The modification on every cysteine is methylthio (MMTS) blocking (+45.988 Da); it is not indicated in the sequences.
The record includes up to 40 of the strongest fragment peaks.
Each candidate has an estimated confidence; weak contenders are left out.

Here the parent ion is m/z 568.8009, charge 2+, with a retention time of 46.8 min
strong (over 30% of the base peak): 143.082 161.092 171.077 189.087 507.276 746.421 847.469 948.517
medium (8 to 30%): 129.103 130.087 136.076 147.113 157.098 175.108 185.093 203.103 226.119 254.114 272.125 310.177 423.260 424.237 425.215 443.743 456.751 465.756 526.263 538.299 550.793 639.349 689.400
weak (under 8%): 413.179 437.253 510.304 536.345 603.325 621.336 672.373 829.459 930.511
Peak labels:
m/z 129.103: y1-H2O
m/z 130.087: y1-NH3
m/z 136.076: immonium Y
m/z 147.113: y1
m/z 161.092: a2
m/z 171.077: b2-H2O
m/z 175.108: int. TT-CO
m/z 185.093: int. TT-H2O
m/z 189.087: b2
m/z 203.103: int. TT
m/z 272.125: b3-H2O
m/z 310.177: y2
m/z 413.179: int. TTGH(+15.99)
m/z 423.260: y3
m/z 424.237: y7++
m/z 425.215: int. TGH(+15.99)L
m/z 437.253: int. GH(+15.99)LI
m/z 465.756: y8-H2O++
m/z 536.345: y4
m/z 672.373: y5-NH3
m/z 689.400: y5
m/z 746.421: y6
m/z 829.459: y7-H2O
m/z 847.469: y7
m/z 930.511: y8-H2O
m/z 948.517: y8
Best hit: STTTGH(+15.99)LIYK
Confidence in the match: 90%
Mods: oxidation on H6 | Calculated mass: 1135.5873 Da | Order not shown by the fragments: S1-T2

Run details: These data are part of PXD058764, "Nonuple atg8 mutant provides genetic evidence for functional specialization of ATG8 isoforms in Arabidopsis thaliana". organism=Arabidopsis thaliana. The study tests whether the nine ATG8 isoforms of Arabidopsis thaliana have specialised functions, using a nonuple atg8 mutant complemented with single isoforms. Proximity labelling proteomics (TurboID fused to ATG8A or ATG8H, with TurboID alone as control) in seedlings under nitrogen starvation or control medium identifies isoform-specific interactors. The sample: strain: Col-0; material: seedlings, 7-day-old; extract: streptavidin pull-down of biotinylated proteins, on-bead trypsin digest. Protease: trypsin. The mass spectrometer used was Orbitrap Exploris 480, with HCD as the fragmentation method.